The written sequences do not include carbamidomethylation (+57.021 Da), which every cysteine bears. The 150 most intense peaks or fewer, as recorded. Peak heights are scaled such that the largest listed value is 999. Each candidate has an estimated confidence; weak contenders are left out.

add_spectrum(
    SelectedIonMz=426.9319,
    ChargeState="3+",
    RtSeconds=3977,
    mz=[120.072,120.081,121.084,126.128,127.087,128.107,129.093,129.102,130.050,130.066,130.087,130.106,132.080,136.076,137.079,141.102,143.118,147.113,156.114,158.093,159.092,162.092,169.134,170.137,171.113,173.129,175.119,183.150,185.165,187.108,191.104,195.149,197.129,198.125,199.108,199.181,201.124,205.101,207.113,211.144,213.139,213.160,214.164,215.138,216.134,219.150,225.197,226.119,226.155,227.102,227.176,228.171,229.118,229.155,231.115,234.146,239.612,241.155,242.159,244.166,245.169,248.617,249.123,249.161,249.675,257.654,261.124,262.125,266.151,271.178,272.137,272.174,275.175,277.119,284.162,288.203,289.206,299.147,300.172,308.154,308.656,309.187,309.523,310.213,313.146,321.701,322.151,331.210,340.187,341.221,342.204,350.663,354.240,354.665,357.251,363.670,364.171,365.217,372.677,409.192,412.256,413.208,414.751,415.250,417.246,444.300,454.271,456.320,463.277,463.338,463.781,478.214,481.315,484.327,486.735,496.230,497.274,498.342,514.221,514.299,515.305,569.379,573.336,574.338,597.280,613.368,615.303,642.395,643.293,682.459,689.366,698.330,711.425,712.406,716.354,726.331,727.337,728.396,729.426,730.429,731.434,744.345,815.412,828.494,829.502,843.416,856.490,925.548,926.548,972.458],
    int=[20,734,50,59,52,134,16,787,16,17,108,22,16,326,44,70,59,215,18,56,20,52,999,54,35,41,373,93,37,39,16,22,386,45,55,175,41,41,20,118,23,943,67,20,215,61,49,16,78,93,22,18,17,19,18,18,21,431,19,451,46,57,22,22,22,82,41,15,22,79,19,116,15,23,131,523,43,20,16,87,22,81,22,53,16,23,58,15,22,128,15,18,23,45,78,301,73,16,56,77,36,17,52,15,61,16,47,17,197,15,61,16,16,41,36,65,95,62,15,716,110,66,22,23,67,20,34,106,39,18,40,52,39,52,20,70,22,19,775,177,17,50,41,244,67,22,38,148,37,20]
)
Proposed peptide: [Delta:H(2)C(2)]-TLLPVSKPEIR
ID confidence: 85%
Not ruled out: something unlisted, probability 15%
Modifications: an acetaldehyde adduct on the N-terminus
Calculated monoisotopic mass: 1277.7707 Da
Precursor error: +2.5 ppm
Bonds covered: 9 of 10
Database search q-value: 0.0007
Neutral mass: 1277.774 Da
Peak assignments: 175.119 y1, 288.203 y2, 417.246 y3, 514.299 y4, 257.654 y4^2, 642.395 y5, 321.701 y5^2, 729.426 y6, 365.217 y6^2, 828.494 y7, 414.751 y7^2, 925.548 y8, 463.277 y8^2, 309.187 y8^3, 241.155 b2, 354.240 b3, 158.093 y1-NH3, 271.178 y2-NH3, 497.274 y4-NH3, 712.406 y6-NH3, 454.271 y8-H2O^2, 213.160 a2, 266.151 internal PVS-H2O, 284.162 internal PVS, 310.213 internal LPV, 340.187 internal PEI, 412.256 internal PVSK, 214.164 a2 isotope, 242.159 b2 isotope, 289.206 y2 isotope, 309.523 y8^3 isotope, 415.250 y7^2 isotope, 463.781 y8^2 isotope, 515.305 y4 isotope, 730.429 y6 isotope, 731.434 y6 2nd isotope, 829.502 y7 isotope, 926.548 y8 isotope

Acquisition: The digesting enzyme was trypsin. Fragmentation was carried out by HCD, with Q Exactive as the instrument.